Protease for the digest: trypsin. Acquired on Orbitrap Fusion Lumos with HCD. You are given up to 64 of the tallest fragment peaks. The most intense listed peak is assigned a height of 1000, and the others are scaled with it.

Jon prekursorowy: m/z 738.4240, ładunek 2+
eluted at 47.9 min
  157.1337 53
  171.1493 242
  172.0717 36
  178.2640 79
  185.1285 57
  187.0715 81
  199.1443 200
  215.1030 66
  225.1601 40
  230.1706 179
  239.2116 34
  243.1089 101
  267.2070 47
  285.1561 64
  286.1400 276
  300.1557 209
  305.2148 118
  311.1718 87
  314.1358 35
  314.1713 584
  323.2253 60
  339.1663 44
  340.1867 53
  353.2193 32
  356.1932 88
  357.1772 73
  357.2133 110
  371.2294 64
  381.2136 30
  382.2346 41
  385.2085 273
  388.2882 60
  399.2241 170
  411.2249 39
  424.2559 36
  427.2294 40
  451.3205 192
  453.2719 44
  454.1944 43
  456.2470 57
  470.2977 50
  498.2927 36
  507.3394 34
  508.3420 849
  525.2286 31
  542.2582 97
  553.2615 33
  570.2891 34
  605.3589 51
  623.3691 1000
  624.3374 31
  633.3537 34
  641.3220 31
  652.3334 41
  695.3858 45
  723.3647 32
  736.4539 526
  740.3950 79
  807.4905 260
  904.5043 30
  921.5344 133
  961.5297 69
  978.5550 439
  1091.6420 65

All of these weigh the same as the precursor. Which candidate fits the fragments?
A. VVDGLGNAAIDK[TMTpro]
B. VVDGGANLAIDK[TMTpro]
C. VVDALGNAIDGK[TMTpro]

Best fit: C

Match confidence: high
What each peak is:
int. AL-CO: 157.1337
a2: 171.1493
int. GN: 172.0717
int. AL: 185.1285
int. DA: 187.0715
b2: 199.1443
int. VD: 215.1030
int. GNA: 243.1089
int. LGN: 285.1561
int. VDA: 286.1400
int. DAL: 300.1557
intact tag: 305.2148
b3: 314.1713
int. ALGN: 356.1932
int. DALG: 357.1772
a4: 357.2133
b4: 385.2085
int. VDAL: 399.2241
y1: 451.3205
a5: 470.2977
b5: 498.2927
y2: 508.3420
y3-H2O: 605.3589
y3: 623.3691
b7-NH3: 652.3334
b8-NH3: 723.3647
y4: 736.4539
b8: 740.3950
y5: 807.4905
y6-NH3: 904.5043
y6: 921.5344
y7-NH3: 961.5297
y7: 978.5550
y8: 1091.6420